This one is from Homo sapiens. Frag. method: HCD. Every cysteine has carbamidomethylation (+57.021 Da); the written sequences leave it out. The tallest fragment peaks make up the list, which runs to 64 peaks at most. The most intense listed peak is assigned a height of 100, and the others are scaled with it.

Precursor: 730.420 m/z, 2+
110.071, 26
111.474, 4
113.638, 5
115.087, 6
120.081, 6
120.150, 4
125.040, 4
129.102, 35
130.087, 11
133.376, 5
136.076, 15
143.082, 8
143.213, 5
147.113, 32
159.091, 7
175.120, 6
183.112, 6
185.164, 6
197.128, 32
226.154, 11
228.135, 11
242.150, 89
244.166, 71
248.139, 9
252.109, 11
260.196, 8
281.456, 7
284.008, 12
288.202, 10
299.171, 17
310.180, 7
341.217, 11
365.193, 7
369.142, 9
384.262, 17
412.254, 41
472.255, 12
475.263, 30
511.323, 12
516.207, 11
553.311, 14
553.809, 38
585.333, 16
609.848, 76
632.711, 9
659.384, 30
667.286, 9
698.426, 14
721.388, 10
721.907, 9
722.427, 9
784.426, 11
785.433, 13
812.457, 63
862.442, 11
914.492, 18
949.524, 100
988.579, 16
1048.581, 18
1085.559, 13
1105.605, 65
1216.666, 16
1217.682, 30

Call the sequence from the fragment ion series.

Precursor at m/z 730.420 and 2+, hence neutral mass 1458.825 Da.

The y series is read from the C-terminus and starts from water plus a proton (19.018):
y1 147.113: +128.095 = K
y2 244.166: +97.053 = P
y4 472.255: +228.089 = a gap that could be M + P, or N + N
y5 585.333: +113.078 = L/I
y6 698.426: +113.093 = L/I
y7 812.457: +114.031 = N
y8 949.524: +137.067 = H
y9 1048.581: +99.057 = V
y10 1105.605: +57.024 = G
Between the last y ion and the whole peptide (MH+): 354.23 = a gap (residues unknown)

b ladder (N-terminus first), start = proton (1.007):
b2 143.082: +142.075 = a gap consistent with A + A
b3 242.150: +99.068 = V
b5 412.254: +170.104 = a gap that could be A + V, or G + L/I
b6 511.323: +99.069 = V
b 988.579: +477.256 = a gap (residues unknown)
b 1216.666: +228.087 = a gap that could be M + P, or N + N
The gap from the last b ion to the whole peptide (MH+, less water) is 225.16, which corresponds to a gap that could be K + P

From b 242.150, y 1105.605 and the neutral mass: 113.08 = L/I

Together the steps give [142.075 Da]VLGVHNLL[228.087 Da]PK, with each open stretch written as its mass. Leu and Ile weigh the same, so both are written L.

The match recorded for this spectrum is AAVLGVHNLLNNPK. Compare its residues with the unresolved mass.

AA weighs 142.074, for the gap of 142.075.
NN weighs 228.086, for the gap of 228.087.
The whole peptide comes to 1458.831 Da, against 1458.825 measured.

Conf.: 0.99
Labelled peaks: 110.071 = imm. H | 115.087 = a2 | 129.102 = y1-H2O | 130.087 = y1-NH3 | 143.082 = b2 | 147.113 = y1 | 226.154 = y2-H2O | 228.135 = int(NL) | 242.150 = b3 | 244.166 = y2 | 252.109 = int(HN) | 341.217 = int(NLL) | 365.193 = int(HNL) | 384.262 = a5 | 412.254 = b5 | 472.255 = y4 | 475.263 = y8²⁺ | 511.323 = b6 | 553.311 = y10²⁺ | 585.333 = y5 | 609.848 = y11²⁺ | 659.384 = y12²⁺ | 698.426 = y6 | 721.907 = p-NH3²⁺ | 812.457 = y7 | 949.524 = y8 | 988.579 = b10 | 1048.581 = y9 | 1105.605 = y10 | 1216.666 = b12